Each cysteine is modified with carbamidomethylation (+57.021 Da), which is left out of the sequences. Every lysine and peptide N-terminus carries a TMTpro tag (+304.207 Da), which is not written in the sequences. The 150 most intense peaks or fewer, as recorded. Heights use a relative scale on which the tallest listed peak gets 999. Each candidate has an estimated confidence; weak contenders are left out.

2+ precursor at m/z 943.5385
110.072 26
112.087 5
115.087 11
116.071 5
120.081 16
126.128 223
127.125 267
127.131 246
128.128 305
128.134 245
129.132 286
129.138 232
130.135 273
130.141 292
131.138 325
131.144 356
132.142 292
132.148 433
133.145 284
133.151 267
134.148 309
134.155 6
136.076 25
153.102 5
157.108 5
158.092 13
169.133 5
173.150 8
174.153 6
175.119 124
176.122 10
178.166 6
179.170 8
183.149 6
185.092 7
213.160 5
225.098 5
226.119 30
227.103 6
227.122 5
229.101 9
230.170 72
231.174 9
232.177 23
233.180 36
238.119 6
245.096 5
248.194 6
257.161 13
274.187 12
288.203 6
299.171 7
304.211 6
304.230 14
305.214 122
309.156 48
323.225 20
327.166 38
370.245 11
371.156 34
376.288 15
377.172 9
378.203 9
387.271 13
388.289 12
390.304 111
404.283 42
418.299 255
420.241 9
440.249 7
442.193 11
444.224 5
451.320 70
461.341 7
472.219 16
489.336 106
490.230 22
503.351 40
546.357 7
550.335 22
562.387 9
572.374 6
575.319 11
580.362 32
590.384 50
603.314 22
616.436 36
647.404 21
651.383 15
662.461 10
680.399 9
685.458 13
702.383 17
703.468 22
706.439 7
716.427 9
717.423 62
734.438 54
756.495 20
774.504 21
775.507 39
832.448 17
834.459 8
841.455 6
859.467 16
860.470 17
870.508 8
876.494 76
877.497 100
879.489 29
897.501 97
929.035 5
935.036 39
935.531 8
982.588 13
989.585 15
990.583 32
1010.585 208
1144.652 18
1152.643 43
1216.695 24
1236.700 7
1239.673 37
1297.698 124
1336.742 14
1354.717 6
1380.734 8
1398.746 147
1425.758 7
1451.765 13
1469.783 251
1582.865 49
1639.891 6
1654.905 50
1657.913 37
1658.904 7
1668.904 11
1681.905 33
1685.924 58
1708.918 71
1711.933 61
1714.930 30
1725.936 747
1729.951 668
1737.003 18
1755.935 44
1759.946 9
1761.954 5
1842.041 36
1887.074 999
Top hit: LATGSYLPQTYLVR (firm, 99%)
Modified residues: only the fixed ones
Theoretical neutral mass: 1885.0634 Da
Error: -0.5 ppm
Intensity explained: 58%
Backbone bonds with an ion: 12 of 13
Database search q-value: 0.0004
Protein match: Integral membrane protein 2 (ITM2A, A0A9F2N510)
Organism: Python bivittatus
Order not shown by the fragments: P8-Q9
Fragment matches:
112.09 immonium R-NH3
126.13 tag reporter
127.13 tag reporter
127.13 tag reporter
128.13 tag reporter
128.13 tag reporter
129.13 tag reporter
129.14 tag reporter
130.14 tag reporter
130.14 tag reporter
131.14 tag reporter
131.14 tag reporter
132.14 tag reporter
132.15 tag reporter
133.15 tag reporter
133.15 tag reporter
134.15 tag reporter
134.16 tag reporter
136.08 immonium Y
157.11 y1-H2O
158.09 y1-NH3
175.12 y1
176.12 y1 iso1
257.16 y2-NH3
274.19 y2
305.21 whole tag
309.16 internal PQT-H2O
327.17 internal PQT
370.25 y3-NH3
378.20 internal TYL
387.27 y3
390.30 a1
418.30 b1
440.25 internal LPQT
461.34 a2
489.34 b2
490.23 internal PQTY
550.34 y4
562.39 a3
572.37 b3-H2O
590.38 b3
603.31 internal PQTYL
647.40 b4
651.38 y5
702.38 internal PQTYLV
706.44 a5
716.43 b5-H2O
734.44 b5
859.47 y7-NH3
860.47 y7-NH3 iso1
876.49 y7
879.49 b6-H2O
897.50 b6
982.59 a7
989.59 y8
1010.59 b7
1152.64 y9
1239.67 y10
1336.74 b10
1451.77 y13-NH3

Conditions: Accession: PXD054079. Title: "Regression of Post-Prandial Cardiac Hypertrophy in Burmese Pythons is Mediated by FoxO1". Sample from Python bivittatus. Ventricle lysed in SDS buffer, reduced/alkylated, SP3 digestion with Lys-C/trypsin, TMTpro 16-plex labelling, high-pH reversed-phase fractionation into 12 fractions, nano C18 LC on Q Exactive HF-X, HCD MS2 data-dependent top-15. Sample conditions: material: heart ventricle tissue; mixed: pooled feeding timepoints (TMT multiplex). The proteins were cleaved with trypsin. The mass spectrometer was Q Exactive HF-X. The peak lists were processed by MaxQuant, which moves fragments of known charge to their 1+ m/z.